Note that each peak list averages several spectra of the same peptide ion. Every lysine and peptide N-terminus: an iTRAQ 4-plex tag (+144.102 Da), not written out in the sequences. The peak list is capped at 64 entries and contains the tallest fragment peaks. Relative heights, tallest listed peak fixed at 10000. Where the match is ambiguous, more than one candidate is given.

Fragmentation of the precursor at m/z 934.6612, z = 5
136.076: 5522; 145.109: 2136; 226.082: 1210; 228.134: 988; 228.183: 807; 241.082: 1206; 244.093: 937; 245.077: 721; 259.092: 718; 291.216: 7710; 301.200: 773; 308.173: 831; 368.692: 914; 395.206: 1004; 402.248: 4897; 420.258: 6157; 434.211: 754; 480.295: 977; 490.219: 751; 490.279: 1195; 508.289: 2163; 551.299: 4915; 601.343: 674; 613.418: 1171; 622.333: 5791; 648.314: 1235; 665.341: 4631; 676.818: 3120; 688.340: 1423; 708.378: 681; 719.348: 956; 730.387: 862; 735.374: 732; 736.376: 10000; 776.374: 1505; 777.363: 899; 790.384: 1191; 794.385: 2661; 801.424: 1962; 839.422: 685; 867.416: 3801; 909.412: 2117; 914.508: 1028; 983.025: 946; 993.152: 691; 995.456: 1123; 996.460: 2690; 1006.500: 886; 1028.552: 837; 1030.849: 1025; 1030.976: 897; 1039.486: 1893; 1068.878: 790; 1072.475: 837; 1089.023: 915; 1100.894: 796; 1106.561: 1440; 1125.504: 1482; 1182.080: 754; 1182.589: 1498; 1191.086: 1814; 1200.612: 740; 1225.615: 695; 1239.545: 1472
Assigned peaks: y1 +K (291.216), y2 +E (420.258), y3 +M (551.299), y4 +N (665.341), y5 +E (794.385), y6 +D (909.412), y7 +Y (1072.475), y14^2+ (1039.486), y15^2+ +V (1089.023), y21^3+ (993.152), y22^3+ +L (1030.849), y24^3+ +NI (1106.561), b1 +Y (308.173), b2 +S (395.206), b3 +L (508.289), b4 +N (622.333), b5 +N (736.376), b6 +M (867.416), b7 +E (996.460), b8 +E (1125.504), b9 +N (1239.545), b14^2+ (983.025), y2-18 (402.248), y4-17 (648.314), y5-18 (776.374), y5-17 (777.363), y13-17^2+ (995.456), y14-17^2+ (1030.976), b3-18 (490.279), b5-17 (719.348), b18-17^2+ (1182.080), a3 (480.295), a5 (708.378), a6 (839.422), EN-18 internal (226.082), LN internal (228.134), EE-18 internal (241.082), EN internal (244.093), DE internal (245.077), EE internal (259.092), AQKE internal (601.343), NILK internal (613.418), Y immonium (136.076), whole tag (145.109), b18-17^2+ M+1 (1182.589)
Top candidate: YSLNNMEENINILKNEGDLVAQKEEFEYDENMEK (99%)
Formula: C191[13C]12H318N48[15N]4O69S2 | Residues whose order the peaks leave open: N11-I12, N15-L19, A21-E27

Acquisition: This one is from Plasmodium falciparum. Fragmentation | HCD.